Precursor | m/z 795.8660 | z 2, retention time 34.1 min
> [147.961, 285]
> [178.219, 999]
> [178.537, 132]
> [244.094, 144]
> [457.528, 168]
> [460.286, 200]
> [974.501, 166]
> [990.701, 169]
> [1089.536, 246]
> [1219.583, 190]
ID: NEEEGNSEEIK[+114.0429]AK
Match confidence: 80%
Other candidates: NEEEGNSEEIKAK[+114.0429] (10%)
Positional isomers that this scan does not fully resolve.
Protein match: CAAX prenyl protease 1 homolog (ZMPSTE24, O75844); Protein positions: 304-316; Observed mass: 1589.717 Da
Annotation (best match):
1089.54  y9
460.29  y3
244.09  b2

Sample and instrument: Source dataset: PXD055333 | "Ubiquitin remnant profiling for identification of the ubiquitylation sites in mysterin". In terms of species, the sample is from Homo sapiens. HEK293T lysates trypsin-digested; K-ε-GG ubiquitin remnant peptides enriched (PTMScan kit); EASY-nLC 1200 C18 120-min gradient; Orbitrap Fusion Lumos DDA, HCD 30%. Sample details: strain: HEK293T; material: cells; genotype: mysterin RING finger mutant (H4014N) overexpression; extract: K-ε-GG ubiquitin remnant peptide enrichment. The proteins were cleaved with trypsin. The mass spectrometer used was Orbitrap Fusion Lumos, with HCD as the fragmentation method.